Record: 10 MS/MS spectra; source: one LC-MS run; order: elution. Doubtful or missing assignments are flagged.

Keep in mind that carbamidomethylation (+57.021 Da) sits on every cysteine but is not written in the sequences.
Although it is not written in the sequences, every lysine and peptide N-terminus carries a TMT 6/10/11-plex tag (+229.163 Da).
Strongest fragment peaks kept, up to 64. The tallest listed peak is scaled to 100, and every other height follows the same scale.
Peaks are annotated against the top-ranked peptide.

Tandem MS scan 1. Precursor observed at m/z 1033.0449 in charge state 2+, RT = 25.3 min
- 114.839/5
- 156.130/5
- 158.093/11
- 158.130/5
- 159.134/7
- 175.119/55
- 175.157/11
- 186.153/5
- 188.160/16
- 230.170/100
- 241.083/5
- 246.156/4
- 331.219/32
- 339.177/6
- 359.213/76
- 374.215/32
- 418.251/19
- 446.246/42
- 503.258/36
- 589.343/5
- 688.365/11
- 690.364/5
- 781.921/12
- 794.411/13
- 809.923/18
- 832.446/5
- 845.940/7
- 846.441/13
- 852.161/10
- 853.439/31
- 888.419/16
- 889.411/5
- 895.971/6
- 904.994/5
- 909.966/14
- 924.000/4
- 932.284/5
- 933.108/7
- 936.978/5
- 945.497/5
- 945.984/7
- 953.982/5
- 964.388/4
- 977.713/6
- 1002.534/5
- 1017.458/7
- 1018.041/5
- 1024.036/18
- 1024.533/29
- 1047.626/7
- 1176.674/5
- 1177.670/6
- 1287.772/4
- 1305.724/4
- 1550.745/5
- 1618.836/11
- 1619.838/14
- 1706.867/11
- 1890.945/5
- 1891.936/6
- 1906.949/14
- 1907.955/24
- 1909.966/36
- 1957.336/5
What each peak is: y1-NH3 158.093, y1 175.119, intact tag 230.170, y2 246.156, a1 331.219, b1 359.213, y3 374.215, a2 418.251, b2 446.246, y4 503.258, b4 690.364, y11^2 809.923, b10^2 845.940, b10^2 iso1 846.441, y12^2 853.439, y7 888.419, b11^2 909.966, b12-NH3^2 936.978, y8 1017.458, p-NH3^2 1024.036, p-NH3^2 iso1 1024.533, b5 1047.626, b6 1176.674, b6 iso1 1177.670, y11 1618.836, y11 iso1 1619.838
Rank 1: ESPFKEQQEEQAR at M+1 (0.99)
Mods: only the fixed ones
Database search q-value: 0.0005
Protein match: Laminin subunit beta-1 (Lamb1, P02469)
Protein positions: 1364-1376
Species: Mus musculus
Measured neutral mass: 2064.075 Da (M+1 peak)

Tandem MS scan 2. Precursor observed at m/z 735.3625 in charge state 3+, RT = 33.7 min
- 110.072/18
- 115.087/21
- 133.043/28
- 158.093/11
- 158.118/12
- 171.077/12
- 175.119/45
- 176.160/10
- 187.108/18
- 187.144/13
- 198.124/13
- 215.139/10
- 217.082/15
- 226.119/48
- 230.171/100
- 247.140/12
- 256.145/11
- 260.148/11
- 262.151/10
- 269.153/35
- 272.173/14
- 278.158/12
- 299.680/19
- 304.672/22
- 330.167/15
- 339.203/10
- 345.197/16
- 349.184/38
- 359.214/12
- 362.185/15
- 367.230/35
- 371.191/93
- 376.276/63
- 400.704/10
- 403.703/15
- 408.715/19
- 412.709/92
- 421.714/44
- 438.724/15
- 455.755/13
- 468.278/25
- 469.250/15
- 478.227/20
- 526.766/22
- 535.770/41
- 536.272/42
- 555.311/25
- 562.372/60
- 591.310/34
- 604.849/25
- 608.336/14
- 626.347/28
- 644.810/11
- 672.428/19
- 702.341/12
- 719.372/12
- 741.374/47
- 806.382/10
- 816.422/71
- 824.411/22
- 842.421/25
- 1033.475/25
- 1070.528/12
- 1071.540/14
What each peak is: imm(H) 110.072, imm(C(cam)) 133.043, y1-NH3 158.093, y1 175.119, int TL-CO 187.144, int PQ-CO 198.124, int TL 215.139, int DT 217.082, int PQ 226.119, intact tag 230.171, y2 262.151, b3-H2O^2 269.153, b3^2 278.158, b4-H2O^2 304.672, int DTL 330.167, int PQL 339.203, y3 349.184, b5-H2O^2 362.185, b1 367.230, b5^2 371.191, y7^2 408.715, b6-H2O^2 412.709, b6^2 421.714, b2 468.278, b7-H2O^2 469.250, y4 478.227, b8-H2O^2 526.766, b8^2 535.770, b8^2 iso1 536.272, b3 555.311, y5 591.310, b4-H2O 608.336, b4 626.347, y6-NH3 702.341, y6 719.372, b5 741.374, b13^2 806.382, y7 816.422, b6-H2O 824.411, b6 842.421, y9 1033.475, b8 1070.528, b8 iso1 1071.540
Rank 1: HTSADTLDVGCPQLESSR at M+2 (0.99)
Mods: only the fixed ones
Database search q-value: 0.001
Protein match: Dystonin (Dst, Q91ZU6)
Protein positions: 3032-3049
Species: Mus musculus
Measured neutral mass: 2203.066 Da (M+2 peak)

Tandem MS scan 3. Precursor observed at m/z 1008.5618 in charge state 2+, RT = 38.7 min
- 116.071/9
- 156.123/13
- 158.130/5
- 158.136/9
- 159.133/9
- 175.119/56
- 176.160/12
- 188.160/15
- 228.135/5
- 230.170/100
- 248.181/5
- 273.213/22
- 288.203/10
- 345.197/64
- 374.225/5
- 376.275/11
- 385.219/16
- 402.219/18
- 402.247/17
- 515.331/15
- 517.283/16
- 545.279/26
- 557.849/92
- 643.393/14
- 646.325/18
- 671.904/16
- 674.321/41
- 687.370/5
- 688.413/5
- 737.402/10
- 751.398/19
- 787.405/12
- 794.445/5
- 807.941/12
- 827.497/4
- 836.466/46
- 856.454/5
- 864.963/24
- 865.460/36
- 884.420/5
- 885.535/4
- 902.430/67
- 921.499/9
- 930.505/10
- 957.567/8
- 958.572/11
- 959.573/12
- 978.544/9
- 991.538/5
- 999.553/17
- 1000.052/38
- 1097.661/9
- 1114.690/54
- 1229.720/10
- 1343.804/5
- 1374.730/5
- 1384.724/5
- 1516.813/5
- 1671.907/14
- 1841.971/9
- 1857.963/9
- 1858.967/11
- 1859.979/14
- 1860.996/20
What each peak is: y1 175.119, int IN 228.135, intact tag 230.170, y2 288.203, b1 345.197, a2 374.225, y3-NH3 385.219, b2 402.219, y3 402.247, y4 515.331, a3 517.283, b3 545.279, y7^2 557.849, y5 643.393, a4 646.325, y9^2 671.904, b4 674.321, b8^2 687.370, b9^2 751.398, b5 787.405, b10^2 807.941, y12^2 836.466, b11-NH3^2 856.454, b11^2 864.963, b11^2 iso1 865.460, b6-H2O 884.420, b6 902.430, b12^2 921.499, p-H2O^2 999.553, p-NH3^2 1000.052, y7-NH3 1097.661, y7 1114.690, y8 1229.720
Rank 1: DGE[Methyl]EIDKNQINIR (0.90)
Mods: methylation on E3
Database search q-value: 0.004
Protein match: Myosin-binding protein C, slow-type (Mybpc1, A0A571BEN1)
Protein positions: 845-857
Species: Mus musculus
Measured neutral mass: 2015.109 Da

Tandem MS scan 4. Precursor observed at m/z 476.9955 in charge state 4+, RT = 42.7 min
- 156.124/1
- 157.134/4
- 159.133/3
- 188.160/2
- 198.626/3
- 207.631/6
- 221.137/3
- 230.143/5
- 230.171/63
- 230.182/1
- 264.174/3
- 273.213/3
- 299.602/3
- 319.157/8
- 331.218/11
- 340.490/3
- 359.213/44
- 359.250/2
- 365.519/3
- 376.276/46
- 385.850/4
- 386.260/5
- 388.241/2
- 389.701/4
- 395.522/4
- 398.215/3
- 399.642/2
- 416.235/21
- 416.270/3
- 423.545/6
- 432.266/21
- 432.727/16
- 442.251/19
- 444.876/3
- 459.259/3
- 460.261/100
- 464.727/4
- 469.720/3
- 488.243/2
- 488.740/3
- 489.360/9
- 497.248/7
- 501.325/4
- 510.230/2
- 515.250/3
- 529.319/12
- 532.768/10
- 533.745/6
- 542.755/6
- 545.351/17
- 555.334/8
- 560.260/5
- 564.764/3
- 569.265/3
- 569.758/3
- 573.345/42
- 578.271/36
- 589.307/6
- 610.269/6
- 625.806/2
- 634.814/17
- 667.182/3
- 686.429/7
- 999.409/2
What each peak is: intact tag 230.171, a1 331.218, b1 359.213, y1-NH3 359.250, y1 376.276, a2 432.266, b2-H2O 442.251, b2 460.261, y2 489.360, a3 545.351, b3-H2O 555.334, b3 573.345, y8-CH4SO^2 578.271, y8^2 610.269, b4 686.429
Rank 1: ETILAECQGM[Oxidation]IK plus a calcium ion in place of two protons (+37.947 Da), site not determined (0.90)
Protein match: Cullin-5 (Cul5, Q9D5V5)
Protein positions: 275-286
Species: Mus musculus
Measured neutral mass: 1903.953 Da

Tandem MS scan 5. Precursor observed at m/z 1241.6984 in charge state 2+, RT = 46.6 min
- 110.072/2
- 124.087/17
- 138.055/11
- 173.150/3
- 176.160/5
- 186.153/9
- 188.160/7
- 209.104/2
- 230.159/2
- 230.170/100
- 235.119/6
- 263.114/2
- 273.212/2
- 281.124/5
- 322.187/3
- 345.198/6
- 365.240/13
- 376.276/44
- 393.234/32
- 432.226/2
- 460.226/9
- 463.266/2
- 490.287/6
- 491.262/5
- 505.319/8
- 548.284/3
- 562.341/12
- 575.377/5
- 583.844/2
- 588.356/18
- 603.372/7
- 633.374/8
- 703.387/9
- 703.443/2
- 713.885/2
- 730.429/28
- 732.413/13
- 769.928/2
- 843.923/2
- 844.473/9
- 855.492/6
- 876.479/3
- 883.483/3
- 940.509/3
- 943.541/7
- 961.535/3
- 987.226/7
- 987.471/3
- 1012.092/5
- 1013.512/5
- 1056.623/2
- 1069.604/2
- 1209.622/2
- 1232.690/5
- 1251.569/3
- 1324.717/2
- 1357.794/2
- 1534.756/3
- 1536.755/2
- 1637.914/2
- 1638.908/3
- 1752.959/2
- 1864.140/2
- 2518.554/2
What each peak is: intact tag 230.170, b1 345.198, y1 376.276, a2 432.226, b2 460.226, y2 505.319, y3 562.341, y4 633.374, y5 730.429, b10^2 769.928, y6 844.473, b12^2 876.479, y7 943.541, b5 961.535, y8 1056.623, p-NH3^2 1232.690, b8 1324.717, y11 1357.794, b11 1637.914, b11 iso1 1638.908
Rank 1: DDSGKYSLTLVNPAGEK at M+1 (0.99)
Mods: only the fixed ones
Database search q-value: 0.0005
Protein match: Titin (Ttn, A2ASS6)
Protein positions: 20460-20476
Species: Mus musculus
Measured neutral mass: 2481.382 Da (M+1 peak)

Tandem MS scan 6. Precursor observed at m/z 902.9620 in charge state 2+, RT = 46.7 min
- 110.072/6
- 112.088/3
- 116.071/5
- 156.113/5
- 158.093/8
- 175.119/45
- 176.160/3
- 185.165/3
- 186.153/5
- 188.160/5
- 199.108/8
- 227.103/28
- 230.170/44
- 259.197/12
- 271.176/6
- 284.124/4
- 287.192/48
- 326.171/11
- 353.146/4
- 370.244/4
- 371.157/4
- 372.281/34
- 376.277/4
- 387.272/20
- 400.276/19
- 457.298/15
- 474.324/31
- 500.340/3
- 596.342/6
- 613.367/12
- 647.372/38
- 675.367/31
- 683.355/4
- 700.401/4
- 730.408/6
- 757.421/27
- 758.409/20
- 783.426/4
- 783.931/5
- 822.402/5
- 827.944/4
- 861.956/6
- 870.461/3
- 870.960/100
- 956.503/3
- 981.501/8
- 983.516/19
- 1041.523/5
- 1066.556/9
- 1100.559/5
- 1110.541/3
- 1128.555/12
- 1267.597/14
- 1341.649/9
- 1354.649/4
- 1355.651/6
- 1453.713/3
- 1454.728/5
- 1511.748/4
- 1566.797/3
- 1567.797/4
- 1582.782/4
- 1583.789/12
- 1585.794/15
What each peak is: imm(R-NH3) 112.088, y1-NH3 158.093, y1 175.119, intact tag 230.170, a1 259.197, y2-NH3 271.176, int PEG 284.124, b1 287.192, int PEV 326.171, y3-NH3 370.244, int PEGS 371.157, a2 372.281, y3 387.272, b2 400.276, b3 457.298, y5-NH3 596.342, y5 613.367, a4 647.372, b4 675.367, y6 700.401, y7 757.421, b5-CH4SO 758.409, b5 822.402, p-CH4SO^2 870.960, y9 983.516, b8-CH4SO 1041.523, y10-CH4SO 1066.556, b9-CH4SO 1128.555, y12-CH4SO 1341.649, b11-CH4SO 1354.649, b11-CH4SO iso1 1355.651, b12-CH4SO 1453.713, y13-CH4SO 1454.728, b13-CH4SO 1566.797, b13-CH4SO iso1 1567.797
Rank 1: GIGW[Dioxidation]M[Oxidation]PEGSPEVLR (0.90)
Mods: dioxidation on W4 and oxidation on M5
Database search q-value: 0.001
Protein match: Nebulin (Neb, A0A571BF58)
Protein positions: 4603-4616
Species: Mus musculus
Measured neutral mass: 1803.909 Da

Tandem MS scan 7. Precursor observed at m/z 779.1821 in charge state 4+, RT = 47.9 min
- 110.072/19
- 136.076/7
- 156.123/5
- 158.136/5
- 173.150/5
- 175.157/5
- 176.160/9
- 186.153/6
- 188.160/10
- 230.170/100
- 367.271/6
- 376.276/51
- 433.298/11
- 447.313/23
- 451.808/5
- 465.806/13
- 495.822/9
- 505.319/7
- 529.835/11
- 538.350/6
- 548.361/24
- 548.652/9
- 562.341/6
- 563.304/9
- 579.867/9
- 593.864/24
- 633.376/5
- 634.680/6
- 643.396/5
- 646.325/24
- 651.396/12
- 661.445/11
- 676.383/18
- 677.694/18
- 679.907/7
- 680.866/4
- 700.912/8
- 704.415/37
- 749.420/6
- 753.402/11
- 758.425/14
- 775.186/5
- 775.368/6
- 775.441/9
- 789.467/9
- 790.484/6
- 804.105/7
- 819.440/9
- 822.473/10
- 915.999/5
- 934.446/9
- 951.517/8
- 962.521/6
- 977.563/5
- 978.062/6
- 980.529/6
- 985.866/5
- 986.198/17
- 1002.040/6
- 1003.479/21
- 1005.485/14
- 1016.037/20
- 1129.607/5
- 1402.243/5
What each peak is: imm(Y) 136.076, intact tag 230.170, y1 376.276, y2 505.319, y3 633.376, b4 646.325, b8^2 680.866, y4 704.415, b9-H2O^2 753.402, b5 775.368, b15^3 804.105, y5 819.440, b7 1003.479
Rank 1: GTE[Methyl]DELDKYSE[Methyl]ALKDAQEK (0.70); alternatively GTED[Methyl]ELDKYSE[Methyl]ALKDAQEK (0.15); alternatively another sequence or form (0.15)
Same sequence; the site is what is uncertain.
Measured neutral mass: 3112.699 Da

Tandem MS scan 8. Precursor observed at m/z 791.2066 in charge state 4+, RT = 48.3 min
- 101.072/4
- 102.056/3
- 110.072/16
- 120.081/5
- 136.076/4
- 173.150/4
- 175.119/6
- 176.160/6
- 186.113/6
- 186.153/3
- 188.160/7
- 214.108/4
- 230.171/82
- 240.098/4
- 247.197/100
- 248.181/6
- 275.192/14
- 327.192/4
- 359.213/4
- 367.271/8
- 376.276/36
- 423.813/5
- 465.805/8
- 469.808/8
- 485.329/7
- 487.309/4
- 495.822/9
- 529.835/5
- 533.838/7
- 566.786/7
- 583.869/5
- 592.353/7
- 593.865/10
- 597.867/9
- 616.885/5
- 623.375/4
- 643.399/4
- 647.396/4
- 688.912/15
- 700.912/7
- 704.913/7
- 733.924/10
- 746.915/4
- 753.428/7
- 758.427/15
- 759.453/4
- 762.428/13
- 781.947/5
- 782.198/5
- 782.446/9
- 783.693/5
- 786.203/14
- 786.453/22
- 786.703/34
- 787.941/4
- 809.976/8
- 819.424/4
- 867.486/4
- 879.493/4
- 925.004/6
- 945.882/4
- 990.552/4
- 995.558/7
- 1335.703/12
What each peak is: nothing assigned
Rank 1: none found
Measured neutral mass: 3160.797 Da

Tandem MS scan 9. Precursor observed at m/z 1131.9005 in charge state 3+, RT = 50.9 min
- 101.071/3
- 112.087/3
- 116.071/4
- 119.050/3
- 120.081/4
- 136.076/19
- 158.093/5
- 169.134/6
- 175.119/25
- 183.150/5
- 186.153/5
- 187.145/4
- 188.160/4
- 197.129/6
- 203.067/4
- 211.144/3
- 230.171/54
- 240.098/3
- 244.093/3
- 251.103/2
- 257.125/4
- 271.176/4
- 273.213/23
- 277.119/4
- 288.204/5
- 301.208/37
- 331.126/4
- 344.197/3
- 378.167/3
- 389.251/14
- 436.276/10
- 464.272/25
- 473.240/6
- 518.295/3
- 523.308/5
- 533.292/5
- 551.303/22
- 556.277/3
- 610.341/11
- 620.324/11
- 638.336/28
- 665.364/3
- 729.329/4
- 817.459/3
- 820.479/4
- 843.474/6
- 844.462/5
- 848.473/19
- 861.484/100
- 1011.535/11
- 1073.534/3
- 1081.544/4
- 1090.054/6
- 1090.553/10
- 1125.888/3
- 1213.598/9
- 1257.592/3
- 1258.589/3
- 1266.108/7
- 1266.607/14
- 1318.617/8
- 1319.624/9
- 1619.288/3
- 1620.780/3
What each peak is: imm(Q) 101.071, imm(R-NH3) 112.087, imm(F) 120.081, imm(Y) 136.076, y1-NH3 158.093, int PV-CO 169.134, y1 175.119, int PL-CO 183.150, int PV 197.129, int SD 203.067, int PL 211.144, intact tag 230.171, int DQ 244.093, int YS 251.103, int QQ 257.125, y2-NH3 271.176, a1 273.213, int FE 277.119, y2 288.204, b1 301.208, int SDQ 331.126, int PVF 344.197, int FET 378.167, y3 389.251, a2 436.276, b2 464.272, int PVFE 473.240, y4 518.295, a3 523.308, b3-H2O 533.292, b3 551.303, a4 610.341, b4-H2O 620.324, b4 638.336, y5 665.364, a6 820.479, y7-H2O 843.474, y7-NH3 844.462, b6 848.473, y7 861.484, b7 1011.535, y9-NH3 1073.534, y19-NH3^2 1081.544, y19^2 1090.054, y9 1090.553, b9 1213.598, b21-NH3^2 1257.592, b21^2 1266.108, b21^2 iso1 1266.607
Rank 1: AYSSPLYSDQQYAVSAANRNDPVFETLR at M+2 (0.99)
Mods: only the fixed ones
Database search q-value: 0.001
Protein match: SH3 and cysteine-rich domain-containing protein 3 (Stac3, Q8BZ71)
Protein positions: 150-177
Species: Mus musculus
Measured neutral mass: 3392.680 Da (M+2 peak)

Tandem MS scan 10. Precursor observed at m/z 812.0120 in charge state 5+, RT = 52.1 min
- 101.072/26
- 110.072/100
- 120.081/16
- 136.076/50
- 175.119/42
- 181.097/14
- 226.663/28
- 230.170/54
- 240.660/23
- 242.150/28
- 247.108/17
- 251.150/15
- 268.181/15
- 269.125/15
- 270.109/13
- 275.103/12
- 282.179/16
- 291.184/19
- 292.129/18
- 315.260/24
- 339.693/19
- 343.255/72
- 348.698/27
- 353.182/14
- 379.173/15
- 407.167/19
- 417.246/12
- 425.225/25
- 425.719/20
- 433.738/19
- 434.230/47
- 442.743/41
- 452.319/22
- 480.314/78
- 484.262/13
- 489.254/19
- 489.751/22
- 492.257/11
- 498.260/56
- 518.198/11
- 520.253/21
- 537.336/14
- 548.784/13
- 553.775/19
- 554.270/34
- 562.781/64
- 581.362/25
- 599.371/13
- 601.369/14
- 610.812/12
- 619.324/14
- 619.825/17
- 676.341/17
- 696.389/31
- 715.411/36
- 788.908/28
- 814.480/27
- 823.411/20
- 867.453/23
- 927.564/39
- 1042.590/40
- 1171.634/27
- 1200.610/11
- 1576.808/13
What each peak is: imm(Q) 101.072, imm(H) 110.072, imm(F) 120.081, imm(Y) 136.076, y1 175.119, intact tag 230.170, b2^2 240.660, int LQ 242.150, int HL 251.150, int PGN 269.125, int PGD 270.109, b3-H2O^2 282.179, b3^2 291.184, int QY 292.129, a1 315.260, b4-H2O^2 339.693, b1 343.255, b4^2 348.698, int PGDH 407.167, y3 417.246, b6-H2O^2 425.225, b6-NH3^2 425.719, b6^2 434.230, a2 452.319, b2 480.314, b7-H2O^2 489.254, b7-NH3^2 489.751, b7^2 498.260, int PGDHL 520.253, b8-H2O^2 553.775, b8-NH3^2 554.270, b8^2 562.781, b3 581.362, y5 601.369, b9-NH3^2 610.812, b9^2 619.324, b9^2 iso1 619.825, b4 696.389, y6 715.411, y14^2 788.908, y7 814.480, b6 867.453, y8 927.564, y9 1042.590, y10 1171.634, y14 1576.808
Rank 1: LHTN[Deamidated]GNQELQYQPGDHLGVFPGNHEDLVNALIER at M+1 (0.90)
Mods: deamidation on N4
Protein match: Nitric oxide synthase 1 (Nos1, Q9Z0J4)
Protein positions: 1017-1050
Species: Mus musculus
Measured neutral mass: 4055.024 Da (M+1 peak)

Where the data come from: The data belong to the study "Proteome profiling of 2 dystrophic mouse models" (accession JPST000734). The sample was sourced from Mus musculus. Recorded for this sample: strain: C57BL/6 background; material: tibialis anterior muscle; health: mixed: healthy and Duchenne muscular dystrophy models; time: 16 weeks of age; multiplexed genotypes: wild type, mdx, mdx52 (3 mice each); fraction: IEF fraction 47. Proteins were cut into peptides with trypsin. The peptide ions were fragmented by HCD; the mass spectrometer was Q Exactive.